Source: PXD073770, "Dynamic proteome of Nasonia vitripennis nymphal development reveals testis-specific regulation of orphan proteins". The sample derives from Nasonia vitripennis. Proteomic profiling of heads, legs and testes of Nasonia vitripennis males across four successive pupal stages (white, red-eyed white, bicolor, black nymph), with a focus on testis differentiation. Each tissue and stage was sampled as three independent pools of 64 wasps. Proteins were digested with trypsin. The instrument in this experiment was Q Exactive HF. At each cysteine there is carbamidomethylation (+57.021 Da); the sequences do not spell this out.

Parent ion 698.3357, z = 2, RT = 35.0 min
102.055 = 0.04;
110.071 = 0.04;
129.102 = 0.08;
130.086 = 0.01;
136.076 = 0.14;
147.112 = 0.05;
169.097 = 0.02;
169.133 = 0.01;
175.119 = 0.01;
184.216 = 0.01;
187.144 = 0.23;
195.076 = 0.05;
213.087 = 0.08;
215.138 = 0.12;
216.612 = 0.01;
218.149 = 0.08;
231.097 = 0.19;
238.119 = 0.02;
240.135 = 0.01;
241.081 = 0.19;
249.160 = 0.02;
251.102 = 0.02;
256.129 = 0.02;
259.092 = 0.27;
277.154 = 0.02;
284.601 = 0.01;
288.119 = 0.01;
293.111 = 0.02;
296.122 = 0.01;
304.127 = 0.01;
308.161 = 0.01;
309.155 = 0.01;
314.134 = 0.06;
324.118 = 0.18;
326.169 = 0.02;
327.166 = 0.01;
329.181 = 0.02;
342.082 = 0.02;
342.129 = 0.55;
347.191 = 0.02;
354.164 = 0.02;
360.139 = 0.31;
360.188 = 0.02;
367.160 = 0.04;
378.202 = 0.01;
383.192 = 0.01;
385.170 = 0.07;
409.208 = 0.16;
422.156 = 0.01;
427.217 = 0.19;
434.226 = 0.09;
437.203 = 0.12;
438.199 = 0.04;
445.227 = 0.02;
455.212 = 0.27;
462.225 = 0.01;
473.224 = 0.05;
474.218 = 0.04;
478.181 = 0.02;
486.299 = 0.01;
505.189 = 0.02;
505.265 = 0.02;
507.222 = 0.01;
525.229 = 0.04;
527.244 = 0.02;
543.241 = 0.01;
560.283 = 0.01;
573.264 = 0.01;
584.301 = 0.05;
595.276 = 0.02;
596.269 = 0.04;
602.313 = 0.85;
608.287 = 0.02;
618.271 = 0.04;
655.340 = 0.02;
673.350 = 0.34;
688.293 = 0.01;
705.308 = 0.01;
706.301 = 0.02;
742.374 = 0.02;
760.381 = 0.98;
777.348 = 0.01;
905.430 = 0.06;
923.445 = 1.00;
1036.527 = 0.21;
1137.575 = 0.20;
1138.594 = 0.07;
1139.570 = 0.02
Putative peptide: EETLYSAPASEAK (99%)
Modified residues: none; Error: +0.2 ppm; Explained intensity: 81%; Backbone bonds with an ion: 11 of 12; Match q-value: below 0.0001; Protein: 40S ribosomal protein S3 (100114225, A0A7M7GAL4); Protein positions: 216-228; Species: Nasonia vitripennis
Fragment matches:
ion	m/z
y1	147.112
y2	218.149
y3	347.191
y4	434.226
y5	505.265
y6	602.313
y7	673.350
y8	760.381
y9	923.445
y9++	462.225
y10	1036.527
y11	1137.575
b2	259.092
b3	360.139
b4	473.224
y1-H2O	129.102
y1-NH3	130.086
y3-H2O	329.181
y6-H2O	584.301
y7-H2O	655.340
y8-H2O	742.374
y9-H2O	905.430
y11-H2O++	560.283
b2-H2O	241.081
b3-H2O	342.129
b4-H2O	455.212
b5-H2O	618.271
b6-H2O	705.308
a1	102.055
a2	231.097
a4	445.227
AP internal	169.097
TL-CO internal	187.144
TL internal	215.138
SAP-H2O internal	238.119
APA internal	240.135
LY-CO internal	249.160
YS internal	251.102
SAP internal	256.129
LY internal	277.154
ASE internal	288.119
SAPA internal	327.166
TLY internal	378.202
PASE internal	385.170
Y immonium	136.076